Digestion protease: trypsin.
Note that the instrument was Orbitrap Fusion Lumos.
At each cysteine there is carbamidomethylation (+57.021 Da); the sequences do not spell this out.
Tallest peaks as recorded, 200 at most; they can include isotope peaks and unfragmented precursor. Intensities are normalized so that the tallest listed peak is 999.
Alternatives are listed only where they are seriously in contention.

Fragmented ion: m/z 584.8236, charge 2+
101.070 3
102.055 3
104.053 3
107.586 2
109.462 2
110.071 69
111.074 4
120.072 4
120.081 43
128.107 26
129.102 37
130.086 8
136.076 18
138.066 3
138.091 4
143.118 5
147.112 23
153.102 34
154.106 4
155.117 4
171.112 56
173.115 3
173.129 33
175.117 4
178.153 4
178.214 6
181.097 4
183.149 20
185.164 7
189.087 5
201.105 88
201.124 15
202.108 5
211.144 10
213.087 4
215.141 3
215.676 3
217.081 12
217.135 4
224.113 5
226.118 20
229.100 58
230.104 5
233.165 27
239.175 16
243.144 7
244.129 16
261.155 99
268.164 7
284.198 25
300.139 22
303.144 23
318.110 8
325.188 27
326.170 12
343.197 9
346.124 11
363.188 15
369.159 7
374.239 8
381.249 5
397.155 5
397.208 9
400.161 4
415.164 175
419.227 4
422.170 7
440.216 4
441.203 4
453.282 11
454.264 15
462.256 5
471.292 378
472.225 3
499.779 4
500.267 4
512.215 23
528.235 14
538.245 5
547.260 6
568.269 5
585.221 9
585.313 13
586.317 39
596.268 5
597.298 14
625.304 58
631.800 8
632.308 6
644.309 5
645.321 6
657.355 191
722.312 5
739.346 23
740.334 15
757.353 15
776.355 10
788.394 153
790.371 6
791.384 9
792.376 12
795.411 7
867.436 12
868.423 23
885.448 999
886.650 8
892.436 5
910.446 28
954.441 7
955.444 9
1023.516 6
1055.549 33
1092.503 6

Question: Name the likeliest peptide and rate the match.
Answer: IGIPMADPINK (99%)

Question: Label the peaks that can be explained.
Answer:
- Imm-M, 104.053
- y1-18, 129.102
- y1-17, 130.086
- a2, 143.118
- y1, 147.112
- b2-18, 153.102
- b2-18+i, 154.106
- b2, 171.112
- int IP-28, 183.149
- int PM-28, 201.105
- int PM-28+i, 202.108
- int IP, 211.144
- int DP, 213.087
- int PM, 229.100
- int PM+i, 230.104
- y2-18, 243.144
- y2-17, 244.129
- y2, 261.155
- int GIP, 268.164
- b3, 284.198
- int PMA, 300.139
- int MAD, 318.110
- int PIN, 325.188
- int DPI, 326.170
- y3, 374.239
- b4, 381.249
- int ADPI, 397.208
- int PMAD, 415.164
- int DPIN, 440.216
- y4-18, 453.282
- y4-17, 454.264
- y4, 471.292
- int PMADP, 512.215
- int PMADPI, 625.304
- y6, 657.355
- y7, 788.394
- b8, 795.411
- y8-18, 867.436
- y8-17, 868.423
- y8, 885.448
- y10, 1055.549

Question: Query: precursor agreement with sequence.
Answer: The calculated m/z comes out at 584.8234, for an error of +0.4 ppm.

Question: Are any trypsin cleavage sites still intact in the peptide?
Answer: It has none.

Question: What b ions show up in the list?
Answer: b2, b3, b4 and b8.